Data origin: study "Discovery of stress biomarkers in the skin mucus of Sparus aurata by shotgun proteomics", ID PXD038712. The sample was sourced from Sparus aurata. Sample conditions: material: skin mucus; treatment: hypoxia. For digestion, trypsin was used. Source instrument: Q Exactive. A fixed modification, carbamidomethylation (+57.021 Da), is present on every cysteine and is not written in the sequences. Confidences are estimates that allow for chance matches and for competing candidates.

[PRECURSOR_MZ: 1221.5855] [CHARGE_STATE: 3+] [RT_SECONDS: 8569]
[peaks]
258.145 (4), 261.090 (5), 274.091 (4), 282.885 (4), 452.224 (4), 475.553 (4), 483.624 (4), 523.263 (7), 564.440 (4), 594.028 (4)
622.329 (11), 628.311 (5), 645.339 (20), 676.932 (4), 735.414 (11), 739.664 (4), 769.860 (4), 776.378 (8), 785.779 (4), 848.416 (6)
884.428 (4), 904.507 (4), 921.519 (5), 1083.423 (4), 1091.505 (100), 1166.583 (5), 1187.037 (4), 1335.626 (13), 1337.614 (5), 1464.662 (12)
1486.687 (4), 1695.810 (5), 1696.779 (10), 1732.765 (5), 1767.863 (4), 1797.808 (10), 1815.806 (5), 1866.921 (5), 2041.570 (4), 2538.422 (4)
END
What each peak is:
645.34	y(5)
776.38	y(6) +M
1091.51	y(9) +PMS
1335.63	y(11) +IM
1464.66	y(12) +E
1797.81	y(15) +TTM
452.22	b(4)
523.26	b(5) +A
622.33	b(6) +V
735.41	b(7) +L
921.52	b(9) +SV
1695.81	b(17)
848.42	b(17)^2
628.31	y(5)-NH3
261.09	ME internal
Call: VSHQAVLSVDETGTEAAAVTTMEIMPMSMPEIMR
How sure: highly likely
Modifications: none
Elemental formula: C153H256N40O53S5
Calculated mass: 3661.7170 Da
Precursor error: +4.8 ppm
Bond coverage: 12 of 33
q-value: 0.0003
Observed mass: 3661.735 Da
Order not shown by the fragments: V1-Q4, S8-V9, D10-A17, A18-V19, T20-M22, I24-M25, P26-S28, P30-R34